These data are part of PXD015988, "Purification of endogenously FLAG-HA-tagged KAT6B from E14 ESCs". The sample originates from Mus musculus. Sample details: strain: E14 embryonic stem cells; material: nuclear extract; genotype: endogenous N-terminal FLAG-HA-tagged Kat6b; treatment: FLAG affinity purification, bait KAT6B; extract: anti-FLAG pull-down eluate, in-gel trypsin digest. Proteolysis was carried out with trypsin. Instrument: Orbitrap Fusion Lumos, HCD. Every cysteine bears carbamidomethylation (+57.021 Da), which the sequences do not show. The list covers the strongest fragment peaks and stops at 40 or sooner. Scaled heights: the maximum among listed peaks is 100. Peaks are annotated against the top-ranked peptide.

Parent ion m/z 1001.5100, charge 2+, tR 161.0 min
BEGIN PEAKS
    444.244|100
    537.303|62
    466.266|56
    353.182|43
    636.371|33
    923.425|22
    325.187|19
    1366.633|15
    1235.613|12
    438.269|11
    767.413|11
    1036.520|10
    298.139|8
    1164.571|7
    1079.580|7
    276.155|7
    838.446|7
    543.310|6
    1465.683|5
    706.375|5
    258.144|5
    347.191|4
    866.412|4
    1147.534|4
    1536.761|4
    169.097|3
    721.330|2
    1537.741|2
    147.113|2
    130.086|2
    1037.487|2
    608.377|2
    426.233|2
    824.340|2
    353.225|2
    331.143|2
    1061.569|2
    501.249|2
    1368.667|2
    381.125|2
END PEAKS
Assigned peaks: y4 (444.244) | b6 (537.303) | b5 (466.266) | b4 (353.182) | b7 (636.371) | y8 (923.425) | a4 (325.187) | y12 (1366.633) | y11 (1235.613) | a5 (438.269) | b8 (767.413) | y9 (1036.520) | PAE internal (298.139) | y10 (1164.571) | b11 (1079.580) | y2 (276.155) | b9 (838.446) | y5 (543.310) | y6 (706.375) | y2-18 (258.144) | y3 (347.191) | y7 (866.412) | y10-17 (1147.534) | y14 (1536.761) | PA internal (169.097) | y1 (147.113) | y1-17 (130.086) | a7 (608.377) | y4-18 (426.233) | MAQ internal (331.143) | b11-18 (1061.569) | GCY internal (381.125)
Putative peptide: [Gln->pyro-Glu]-QAGLLAVMAQLGCYVPAEK
Confidence: 0.99
Modified residues: cyclisation to pyroglutamate on the N-terminus
Formula: C89H144N22O26S2
Theoretical neutral mass: 2001.0064 Da
Explained intensity: 96%
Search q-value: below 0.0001
Protein match: DNA mismatch repair protein Msh6 (Msh6, P54276)
Location: 1144-1162
Observed mass: 2001.005 Da
Stretches of unproven order: Q1-L4